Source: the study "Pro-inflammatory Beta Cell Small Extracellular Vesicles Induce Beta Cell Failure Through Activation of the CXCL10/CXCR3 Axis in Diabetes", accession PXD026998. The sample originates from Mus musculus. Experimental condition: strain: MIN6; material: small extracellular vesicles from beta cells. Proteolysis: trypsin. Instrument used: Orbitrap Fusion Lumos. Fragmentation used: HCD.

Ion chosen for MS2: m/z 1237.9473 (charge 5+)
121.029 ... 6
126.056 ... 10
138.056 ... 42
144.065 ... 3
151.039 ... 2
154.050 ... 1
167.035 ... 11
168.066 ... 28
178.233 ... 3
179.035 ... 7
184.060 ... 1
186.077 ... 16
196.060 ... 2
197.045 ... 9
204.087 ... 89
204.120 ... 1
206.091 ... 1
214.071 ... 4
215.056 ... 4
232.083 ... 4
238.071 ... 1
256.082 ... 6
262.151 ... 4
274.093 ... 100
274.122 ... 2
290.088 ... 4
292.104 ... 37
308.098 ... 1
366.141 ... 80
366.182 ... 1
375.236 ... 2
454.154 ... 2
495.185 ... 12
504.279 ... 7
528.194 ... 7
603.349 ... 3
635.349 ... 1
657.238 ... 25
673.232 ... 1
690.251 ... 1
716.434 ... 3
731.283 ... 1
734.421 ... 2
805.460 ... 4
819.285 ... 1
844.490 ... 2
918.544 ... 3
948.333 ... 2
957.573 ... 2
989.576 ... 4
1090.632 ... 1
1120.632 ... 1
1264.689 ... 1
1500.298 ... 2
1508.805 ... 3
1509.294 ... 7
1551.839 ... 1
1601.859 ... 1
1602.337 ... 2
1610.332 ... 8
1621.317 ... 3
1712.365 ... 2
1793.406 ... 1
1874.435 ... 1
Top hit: VVHAVEVALATFNAESN(HexNAc5Hex6NeuAc3NeuGc1)GSYLQLVEISR selected as M+1
Posterior probability: 90%
Modifications: an N-glycan of composition HexNAc5Hex6NeuAc3NeuGc1 on N17 | Elemental formula: C254H407N45O131 | Monoisotopic mass: 6183.6569 Da | Intensity explained: 82% | Protein match: Alpha-2-HS-glycoprotein (AHSG, P12763) | Protein's organism: Bos taurus
Identified fragments:
HexNAc fragment oxonium	138.056
HexNAc fragment oxonium	144.065
HexNAc-2H2O oxonium	168.066
HexNAc-H2O oxonium	186.077
HexNAc oxonium	204.087
b4++	204.120
y2	262.151
NeuAc-H2O oxonium	274.093
NeuGc-H2O oxonium	290.088
NeuAc oxonium	292.104
NeuGc oxonium	308.098
HexHexNAc oxonium	366.141
y3	375.236
y4	504.279
Hex2HexNAc oxonium	528.194
y5	603.349
b6	635.349
HexHexNAcNeuAc oxonium	657.238
y6	716.434
b7	734.421
b8	805.460
y7	844.490
b9	918.544
y8	957.573
b10	989.576
b11	1090.632
y9	1120.632
y11	1264.689
Y0++	1508.805
Y0++ iso1	1509.294
b15	1551.839
Y1++	1610.332